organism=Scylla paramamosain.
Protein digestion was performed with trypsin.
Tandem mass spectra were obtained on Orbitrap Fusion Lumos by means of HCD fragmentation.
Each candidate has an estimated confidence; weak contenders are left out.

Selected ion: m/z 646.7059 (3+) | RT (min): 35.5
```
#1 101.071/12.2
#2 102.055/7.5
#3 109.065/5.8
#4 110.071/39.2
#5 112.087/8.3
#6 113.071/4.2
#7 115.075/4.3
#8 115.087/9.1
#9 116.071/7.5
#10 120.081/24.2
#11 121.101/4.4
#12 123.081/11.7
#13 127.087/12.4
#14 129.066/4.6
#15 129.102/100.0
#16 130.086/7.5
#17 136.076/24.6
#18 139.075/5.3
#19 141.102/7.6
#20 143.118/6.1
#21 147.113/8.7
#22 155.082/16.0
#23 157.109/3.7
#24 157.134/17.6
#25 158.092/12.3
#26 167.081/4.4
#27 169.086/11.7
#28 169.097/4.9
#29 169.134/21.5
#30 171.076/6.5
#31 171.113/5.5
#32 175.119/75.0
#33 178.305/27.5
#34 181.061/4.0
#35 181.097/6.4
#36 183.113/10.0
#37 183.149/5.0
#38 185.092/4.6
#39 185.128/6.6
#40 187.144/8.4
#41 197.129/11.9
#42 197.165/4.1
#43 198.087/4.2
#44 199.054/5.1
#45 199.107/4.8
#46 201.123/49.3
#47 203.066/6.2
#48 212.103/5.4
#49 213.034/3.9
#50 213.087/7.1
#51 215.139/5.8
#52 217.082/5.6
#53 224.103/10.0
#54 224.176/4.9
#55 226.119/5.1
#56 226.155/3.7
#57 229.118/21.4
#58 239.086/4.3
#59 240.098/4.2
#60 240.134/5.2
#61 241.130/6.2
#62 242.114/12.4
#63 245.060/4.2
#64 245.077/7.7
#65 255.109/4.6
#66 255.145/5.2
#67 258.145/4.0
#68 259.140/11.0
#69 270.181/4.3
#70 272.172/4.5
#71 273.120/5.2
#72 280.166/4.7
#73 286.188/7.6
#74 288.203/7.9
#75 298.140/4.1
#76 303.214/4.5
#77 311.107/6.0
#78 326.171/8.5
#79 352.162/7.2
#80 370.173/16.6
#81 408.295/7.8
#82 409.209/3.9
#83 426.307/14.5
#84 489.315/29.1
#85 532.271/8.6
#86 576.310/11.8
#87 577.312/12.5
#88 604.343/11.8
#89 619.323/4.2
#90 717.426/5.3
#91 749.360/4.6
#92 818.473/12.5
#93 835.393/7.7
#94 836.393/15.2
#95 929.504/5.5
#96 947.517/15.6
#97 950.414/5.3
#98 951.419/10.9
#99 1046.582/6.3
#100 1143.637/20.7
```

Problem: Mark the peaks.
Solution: y1 175.119, y2 303.214, y4 489.315, y5 604.343, y6 717.426, y7 818.473, y8 947.517, y9 1046.582, y10 1143.637, b2 185.128, b4 426.307, y1-18 157.109, y1-17 158.092, y2-17 286.188, y8-18 929.504, b4-18 408.295, a2 157.134, int PGS-18 224.103, int PGS 242.114, int GSQ-18 255.109, int GSQ 273.120, int PVE 326.171, int PGSQ 370.173, imm(Q) 101.071, imm(E) 102.055, imm(R-17) 112.087

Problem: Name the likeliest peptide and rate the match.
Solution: {"ALKLPGSQPVETLDSVKR": "99%"}

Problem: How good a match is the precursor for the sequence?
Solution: The m/z calculates to 646.7055, so the error is +0.7 ppm.

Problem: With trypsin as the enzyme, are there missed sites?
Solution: Cleavage was missed after K3 and K17, for a total of 2.

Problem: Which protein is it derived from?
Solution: Ubiquitin-activating enzyme E1 C-terminal domain-containing protein (O3P69_005128, A0AAW0UCH6), residues 26 to 43.